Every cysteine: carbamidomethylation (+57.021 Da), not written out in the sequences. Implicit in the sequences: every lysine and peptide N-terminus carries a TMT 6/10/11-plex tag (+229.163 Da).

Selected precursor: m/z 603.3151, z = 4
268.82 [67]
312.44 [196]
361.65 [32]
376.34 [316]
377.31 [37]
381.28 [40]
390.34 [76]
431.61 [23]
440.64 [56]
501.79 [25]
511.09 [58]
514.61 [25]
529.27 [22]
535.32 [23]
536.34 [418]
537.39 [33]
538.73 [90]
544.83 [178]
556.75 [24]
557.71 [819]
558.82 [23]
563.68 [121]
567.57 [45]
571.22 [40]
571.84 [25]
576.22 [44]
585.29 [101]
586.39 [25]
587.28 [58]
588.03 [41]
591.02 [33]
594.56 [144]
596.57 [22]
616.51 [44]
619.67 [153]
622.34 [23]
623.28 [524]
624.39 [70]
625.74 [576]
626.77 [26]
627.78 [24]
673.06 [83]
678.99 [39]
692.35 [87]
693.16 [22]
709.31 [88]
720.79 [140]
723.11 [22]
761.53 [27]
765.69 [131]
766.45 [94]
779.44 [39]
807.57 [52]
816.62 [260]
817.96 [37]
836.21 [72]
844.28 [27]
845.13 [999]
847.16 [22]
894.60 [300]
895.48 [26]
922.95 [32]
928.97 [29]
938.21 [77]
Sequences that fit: {"ALYM[Oxidation]HCLPADITGVSCK": "very high, 99%"}
PTMs: oxidation on M4 | Molecular formula: C99[13C]8H174N24[15N]2O30S3 | Calculated mass: 2409.2260 Da | Precursor mass error: +2.2 ppm | Organism: Paratrimastix pyriformis | Order not shown by the fragments: A1-P8, A9-D10, I11-T12
Annotated peaks: 312.44 -> y3^2; 376.34 -> y1; 377.31 -> y1 M+1; 536.34 -> y2; 537.39 -> y2 M+1; 616.51 -> b8^2; 623.28 -> y3; 624.39 -> y3 M+1; 709.31 -> b10^2; 779.44 -> y5; 816.62 -> b12^2; 845.13 -> b13^2; 894.60 -> b14^2

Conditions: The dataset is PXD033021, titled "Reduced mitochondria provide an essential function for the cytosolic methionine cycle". Taxonomy: Paratrimastix pyriformis. The sample: material: cells; tmt channels: differential centrifugation subcellular fractions (LOPIT). Digested with trypsin. Setup: Orbitrap Fusion, CID. Fragment m/z values are accurate only to about 0.5.